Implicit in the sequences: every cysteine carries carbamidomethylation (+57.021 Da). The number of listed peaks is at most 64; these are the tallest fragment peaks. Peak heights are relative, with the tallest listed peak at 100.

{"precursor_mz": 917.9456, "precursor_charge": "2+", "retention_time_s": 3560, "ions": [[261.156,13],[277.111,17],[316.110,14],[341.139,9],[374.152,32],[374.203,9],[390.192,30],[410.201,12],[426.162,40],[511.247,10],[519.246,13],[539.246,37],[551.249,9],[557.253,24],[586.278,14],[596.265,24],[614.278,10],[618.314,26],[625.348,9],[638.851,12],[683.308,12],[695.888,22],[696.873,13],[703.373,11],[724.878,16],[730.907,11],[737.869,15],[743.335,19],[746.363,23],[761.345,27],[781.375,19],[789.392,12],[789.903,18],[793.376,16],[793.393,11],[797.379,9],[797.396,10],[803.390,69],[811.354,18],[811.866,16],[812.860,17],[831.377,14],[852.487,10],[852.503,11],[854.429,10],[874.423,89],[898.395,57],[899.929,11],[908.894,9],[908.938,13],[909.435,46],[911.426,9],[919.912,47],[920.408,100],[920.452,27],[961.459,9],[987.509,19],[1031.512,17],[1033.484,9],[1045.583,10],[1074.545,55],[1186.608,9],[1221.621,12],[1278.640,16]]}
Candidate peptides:
1. EEGAGLGFSLAGGADLENK, 0.99
PTMs: none; Elemental formula: C78H123N21O30; Precursor error: +1.2 ppm; Explained intensity: 46%; Bonds covered: 12 of 18; Observed mass: 1833.877 Da; Stretches of unproven order: E1-G3, G5-L6, G13-A14, D15-L16, N18-K19
Labelled peaks: 874.423: y9, 803.390: y8, 1074.545: y11, 909.435: precursor-NH3^2+, 426.162: b5-H2O, 539.246: b6-H2O, 390.192: y3, 761.345: b8, 618.314: y5, 557.253: b6, 596.265: b7-H2O, 746.363: y7, 987.509: y10, 743.335: b8-H2O, 1278.640: y13, 724.878: y15^2+, 316.110: b3, 261.156: y2, 908.938: precursor-H2O^2+, 1221.621: y12, 614.278: b7, 961.459: b10

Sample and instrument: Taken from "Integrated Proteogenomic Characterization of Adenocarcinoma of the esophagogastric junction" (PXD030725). Material from Homo sapiens was analysed. Recorded for this sample: material: esophagogastric junction tissue. Peptides were produced with trypsin as the protease. The experiment used autoflex as its mass spectrometer.